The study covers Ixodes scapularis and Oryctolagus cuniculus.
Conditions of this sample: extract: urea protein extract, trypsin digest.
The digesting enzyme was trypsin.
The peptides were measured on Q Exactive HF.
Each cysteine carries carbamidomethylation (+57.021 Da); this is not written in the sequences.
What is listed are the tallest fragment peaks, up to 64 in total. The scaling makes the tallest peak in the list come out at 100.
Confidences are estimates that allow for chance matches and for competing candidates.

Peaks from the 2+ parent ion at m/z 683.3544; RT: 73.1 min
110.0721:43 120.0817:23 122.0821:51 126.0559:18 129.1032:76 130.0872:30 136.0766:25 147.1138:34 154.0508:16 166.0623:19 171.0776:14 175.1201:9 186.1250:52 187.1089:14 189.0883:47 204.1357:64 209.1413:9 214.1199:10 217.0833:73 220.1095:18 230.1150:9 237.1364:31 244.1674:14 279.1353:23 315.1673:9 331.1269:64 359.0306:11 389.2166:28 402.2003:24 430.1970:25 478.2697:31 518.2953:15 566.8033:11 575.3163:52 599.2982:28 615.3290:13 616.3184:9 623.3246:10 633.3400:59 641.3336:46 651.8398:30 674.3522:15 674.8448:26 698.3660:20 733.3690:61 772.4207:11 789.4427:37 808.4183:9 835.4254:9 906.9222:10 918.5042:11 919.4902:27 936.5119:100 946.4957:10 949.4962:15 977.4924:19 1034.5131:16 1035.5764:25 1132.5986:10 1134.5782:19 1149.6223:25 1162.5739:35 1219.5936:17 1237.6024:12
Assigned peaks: y1 +K 147.11, y2 +G 204.14, y4 +GQ 389.22, y6 +PF 633.34, y7 +R 789.44, y8 +F 936.51, y9 +V 1035.58, y9^2 518.30, y10 +N 1149.62, y10^2 575.32, b2 +SE 217.08, b3 +N 331.13, b4 +V 430.20, b6 +FR 733.37, b8 +PF 977.49, b9 +G 1034.51, b10 +Q 1162.57, b11 +G 1219.59, y1-H2O 129.10, y1-NH3 130.09, y2-H2O 186.13, y2-NH3 187.11, y3-NH3 315.17, y6-NH3 616.32, y7-NH3 772.42, y8-NH3 919.49, y10-NH3 1132.60, y10-NH3^2 566.80, a2 189.09, a4 402.20, a8 949.50, a10 1134.58, parent-H2O^2 674.35, parent-NH3^2 674.84, internal-NV 214.12, Imm-F 120.08
Call: SENVFRPFGQGK (99%)
Mods: none
Chemical formula: C61H92N18O18
Calculated mass: 1364.6837 Da
Intensity explained: 68%
Cleavages seen: 9 of 11
Specificity: one end was not made by the enzyme